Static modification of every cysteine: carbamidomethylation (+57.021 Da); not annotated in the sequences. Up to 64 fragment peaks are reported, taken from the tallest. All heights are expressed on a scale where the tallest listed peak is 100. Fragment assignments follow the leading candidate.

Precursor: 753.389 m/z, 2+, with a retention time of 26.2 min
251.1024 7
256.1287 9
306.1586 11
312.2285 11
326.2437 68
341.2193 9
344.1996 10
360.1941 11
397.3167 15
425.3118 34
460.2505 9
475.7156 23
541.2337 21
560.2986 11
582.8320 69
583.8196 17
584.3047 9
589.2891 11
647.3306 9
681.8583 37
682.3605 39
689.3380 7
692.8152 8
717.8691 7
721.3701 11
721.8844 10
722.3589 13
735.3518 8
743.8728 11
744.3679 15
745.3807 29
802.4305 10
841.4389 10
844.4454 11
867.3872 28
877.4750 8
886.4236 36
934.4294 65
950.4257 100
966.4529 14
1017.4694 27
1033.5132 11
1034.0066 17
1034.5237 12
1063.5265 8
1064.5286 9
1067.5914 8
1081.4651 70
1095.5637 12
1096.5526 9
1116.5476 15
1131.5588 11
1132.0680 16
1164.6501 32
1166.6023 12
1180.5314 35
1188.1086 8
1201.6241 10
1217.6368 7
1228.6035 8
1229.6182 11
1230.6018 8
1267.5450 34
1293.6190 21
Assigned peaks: 312.2285 int(VLV) | 326.2437 b3 | 344.1996 int(LVM) | 397.3167 a4 | 425.3118 b4 | 475.7156 y8 2+ | 541.2337 y9 2+ | 886.4236 y8-CH4SO | 950.4257 y8 | 1017.4694 y9-CH4SO | 1081.4651 y9 | 1180.5314 y10 | 1229.6182 y11-CH4SO | 1293.6190 y11
Best candidate: LVLVMPESM[+15.9949]SVER
Confidence: 0.85
PTMs: oxidation on M9
Formula: C64H112N16O21S2
Monoisotopic mass: 1504.7629 Da
Bond coverage: 4 of 12
Measured neutral mass: 1504.763 Da
Order not shown by the fragments: L1-V2, P6-R13

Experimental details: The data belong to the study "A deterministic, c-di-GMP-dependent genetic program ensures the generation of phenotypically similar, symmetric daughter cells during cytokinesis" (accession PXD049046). Sample from Myxococcus xanthus. Recorded for this sample: material: cells; treatment: biotin 100 µM and cephalexin 35 µg/ml; time: 4 h; medium: 1% CTT liquid medium; extract: streptavidin enrichment of biotinylated proteins, on-bead tryptic digest. Digestion enzyme: trypsin. MS/MS on Orbitrap Exploris 480, fragmentation by HCD.